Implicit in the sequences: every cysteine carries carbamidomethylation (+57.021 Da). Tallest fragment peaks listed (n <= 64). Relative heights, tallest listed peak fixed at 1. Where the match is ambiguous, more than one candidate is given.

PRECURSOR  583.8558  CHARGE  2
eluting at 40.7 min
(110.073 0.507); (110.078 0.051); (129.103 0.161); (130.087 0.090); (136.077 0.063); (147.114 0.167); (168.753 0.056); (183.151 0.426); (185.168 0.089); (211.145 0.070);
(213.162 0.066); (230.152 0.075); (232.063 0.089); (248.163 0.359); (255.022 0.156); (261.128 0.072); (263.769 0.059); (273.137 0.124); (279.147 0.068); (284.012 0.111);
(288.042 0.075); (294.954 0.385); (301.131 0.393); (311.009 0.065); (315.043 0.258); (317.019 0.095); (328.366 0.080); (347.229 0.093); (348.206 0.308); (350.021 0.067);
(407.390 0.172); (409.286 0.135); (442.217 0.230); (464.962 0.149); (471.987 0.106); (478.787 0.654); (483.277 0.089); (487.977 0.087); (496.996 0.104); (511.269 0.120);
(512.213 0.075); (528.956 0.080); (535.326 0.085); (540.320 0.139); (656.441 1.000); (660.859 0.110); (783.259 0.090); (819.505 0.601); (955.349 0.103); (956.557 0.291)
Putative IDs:
  PLHYPVLVTK (99%)
Precursor error: +9.5 ppm
Bonds covered: 7 of 9
Protein match: Olfactory receptor 52W1 (OR52W1, Q6IF63)
Protein positions: 134-143
Neutral mass: 1165.697 Da
Order not shown by the fragments: P5-L7
Peak identities: 656.441 is y(6) | 478.787 is y(8)(2+) | 819.505 is y(7) | 110.073 is immonium H | 183.151 is a(2) | 301.131 is internal-HY | 248.163 is y(2) | 348.206 is b(3) | 956.557 is y(8) | 147.114 is y(1) | 129.103 is y(1)-H2O | 409.286 is internal-PVLV | 273.137 is internal-HY-CO | 511.269 is b(4) | 347.229 is y(3) | 130.087 is y(1)-NH3 | 185.168 is internal-VL-CO | 483.277 is a(4) | 535.326 is y(9)(2+) | 230.152 is y(2)-H2O | 211.145 is b(2) | 213.162 is internal-VL | 136.077 is immonium Y

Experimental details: The material is from Homo sapiens. The proteins were cleaved with trypsin. Fragmented using HCD.